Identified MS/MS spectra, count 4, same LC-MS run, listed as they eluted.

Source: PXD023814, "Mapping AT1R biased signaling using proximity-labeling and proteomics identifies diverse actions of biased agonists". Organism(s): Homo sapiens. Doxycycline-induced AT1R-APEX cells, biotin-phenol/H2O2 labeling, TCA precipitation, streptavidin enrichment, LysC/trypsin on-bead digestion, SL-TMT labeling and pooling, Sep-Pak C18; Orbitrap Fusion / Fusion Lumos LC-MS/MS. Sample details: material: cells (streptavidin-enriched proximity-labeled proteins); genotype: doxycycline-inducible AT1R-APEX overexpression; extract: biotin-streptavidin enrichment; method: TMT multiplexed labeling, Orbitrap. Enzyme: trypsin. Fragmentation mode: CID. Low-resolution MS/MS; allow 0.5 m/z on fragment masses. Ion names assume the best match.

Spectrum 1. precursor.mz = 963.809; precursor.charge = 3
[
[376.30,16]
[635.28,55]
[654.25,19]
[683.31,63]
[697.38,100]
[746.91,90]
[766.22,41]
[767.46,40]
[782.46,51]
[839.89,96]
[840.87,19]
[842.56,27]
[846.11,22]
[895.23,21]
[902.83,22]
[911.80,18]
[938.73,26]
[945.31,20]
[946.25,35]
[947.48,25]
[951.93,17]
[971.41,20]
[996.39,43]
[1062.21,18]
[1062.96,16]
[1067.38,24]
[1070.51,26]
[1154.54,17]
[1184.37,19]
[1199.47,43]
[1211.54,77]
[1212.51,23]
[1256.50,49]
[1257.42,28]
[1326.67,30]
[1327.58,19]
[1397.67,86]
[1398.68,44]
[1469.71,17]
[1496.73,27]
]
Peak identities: {"y1": 376.30, "y4": 635.28, "y5": 766.22, "y6": 895.23, "y7": 996.39, "y8": 1067.38, "y9": 1154.54, "y10": 1211.54, "y11": 1326.67, "y12": 1397.67, "y13": 1496.73, "y15++": 846.11, "y18+++": 683.31, "b6": 842.56, "b7": 971.41, "b8": 1070.51, "b9": 1199.47, "b10": 1256.50, "b11++": 697.38, "b12++": 746.91, "b13++": 782.46, "b14++": 839.89, "b16++": 911.80, "b19++": 1062.21, "b16-H2O++": 902.83, "y10 isotope": 1212.51, "y11 isotope": 1327.58, "y12 isotope": 1398.68}
Proposed peptides:
- (tmt)-DAPSLEEVEGHVADGSATEMGTTK(tmt): 99%
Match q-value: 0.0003; Protein's organism: Homo sapiens; Order not fixed by the main ion series: D1-E6, G21-T23

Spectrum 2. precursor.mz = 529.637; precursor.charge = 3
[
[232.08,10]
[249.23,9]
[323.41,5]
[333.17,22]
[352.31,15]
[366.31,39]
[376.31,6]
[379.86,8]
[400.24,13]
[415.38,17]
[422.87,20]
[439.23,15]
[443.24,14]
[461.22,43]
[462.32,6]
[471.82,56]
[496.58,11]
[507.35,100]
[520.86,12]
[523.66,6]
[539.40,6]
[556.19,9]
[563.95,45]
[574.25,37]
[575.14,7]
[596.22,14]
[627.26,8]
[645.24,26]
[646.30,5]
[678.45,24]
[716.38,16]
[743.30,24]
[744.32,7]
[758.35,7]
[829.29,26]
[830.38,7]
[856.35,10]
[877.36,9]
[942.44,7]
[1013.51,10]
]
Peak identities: {"y2": 232.08, "y3": 333.17, "y4": 461.22, "y5": 574.25, "y6": 645.24, "y6++": 323.41, "y7": 758.35, "y7++": 379.86, "b4": 716.38, "b5": 829.29, "b5++": 415.38, "b6": 942.44, "b6++": 471.82, "b7": 1013.51, "b7++": 507.35, "b8++": 563.95, "b10++": 678.45, "y4-H2O": 443.24, "y6-H2O": 627.26, "y5-H2O or y10-H2O++": 556.19, "prec-H2O+++": 523.66, "y4 isotope": 462.32, "y5 isotope": 575.14, "y6 isotope": 646.30, "b5 isotope": 830.38}
Proposed peptides:
- (tmt)-VEEELLALQTGR: 99%
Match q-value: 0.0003; Protein's organism: Homo sapiens; Order not fixed by the main ion series: V1-E4, G11-R12

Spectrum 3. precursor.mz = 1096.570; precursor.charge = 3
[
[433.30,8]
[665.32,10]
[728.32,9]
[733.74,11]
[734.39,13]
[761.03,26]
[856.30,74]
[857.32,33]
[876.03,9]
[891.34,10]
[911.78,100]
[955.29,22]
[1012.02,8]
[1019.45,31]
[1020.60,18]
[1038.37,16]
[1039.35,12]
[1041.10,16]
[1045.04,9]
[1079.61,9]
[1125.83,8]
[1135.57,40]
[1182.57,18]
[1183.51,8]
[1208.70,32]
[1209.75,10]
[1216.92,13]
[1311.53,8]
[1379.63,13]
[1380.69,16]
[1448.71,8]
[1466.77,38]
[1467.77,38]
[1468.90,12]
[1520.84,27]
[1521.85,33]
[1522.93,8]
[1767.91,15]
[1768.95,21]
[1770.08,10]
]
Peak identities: {"y2": 433.30, "y5": 856.30, "y6": 1019.45, "y7": 1182.57, "y10": 1520.84, "y10++": 761.03, "y13++": 911.78, "y14++": 955.29, "y15++": 1012.02, "y18++": 1125.83, "b5": 728.32, "b6": 891.34, "b7": 1038.37, "b9": 1208.70, "b11": 1379.63, "b12": 1466.77, "b12++": 733.74, "b15": 1767.91, "b19++": 1135.57, "b20++": 1216.92, "b12-H2O": 1448.71, "b18-H2O++ or b18-NH3++": 1045.04, "y5 isotope": 857.32, "y6 isotope": 1020.60, "b7 isotope": 1039.35, "y7 isotope": 1183.51, "b9 isotope": 1209.75, "b12 isotope": 1467.77}
Proposed peptides:
- (tmt)-VGNVEYFGLGNSPGFPLQYYPYYGK(tmt): 99%
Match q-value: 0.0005; Protein's organism: Homo sapiens; Order not fixed by the main ion series: V1-E5, G8-L9, P13-F15, P16-Q18, P21-Y23, G24-K25

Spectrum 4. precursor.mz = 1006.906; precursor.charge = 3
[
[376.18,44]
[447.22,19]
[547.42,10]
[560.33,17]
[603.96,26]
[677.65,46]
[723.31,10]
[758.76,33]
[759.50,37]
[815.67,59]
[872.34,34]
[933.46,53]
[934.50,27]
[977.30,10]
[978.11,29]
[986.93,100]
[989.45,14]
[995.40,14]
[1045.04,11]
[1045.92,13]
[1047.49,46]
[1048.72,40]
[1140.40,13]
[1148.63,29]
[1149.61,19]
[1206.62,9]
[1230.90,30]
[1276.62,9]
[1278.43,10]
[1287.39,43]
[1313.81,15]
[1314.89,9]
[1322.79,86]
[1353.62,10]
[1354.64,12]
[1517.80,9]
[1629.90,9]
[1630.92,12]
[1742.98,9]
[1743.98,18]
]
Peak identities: {"y1": 376.18, "y2": 447.22, "y3": 560.33, "y4": 723.31, "y6": 933.46, "y7": 1047.49, "y8": 1148.63, "y9": 1276.62, "b7++": 547.42, "b8": 1206.62, "b8++": 603.96, "b9": 1353.62, "b10++": 758.76, "b11": 1629.90, "b11++": 815.67, "b12": 1742.98, "b12++": 872.34, "b14++": 986.93, "y6 isotope": 934.50, "y8 isotope": 1149.61}
Proposed peptides:
- (tmt)-TLETYQQLFYLLQTNPLYLAK(tmt): 99%
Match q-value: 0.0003; Protein's organism: Homo sapiens; Order not fixed by the main ion series: T1-Q7, P16-L17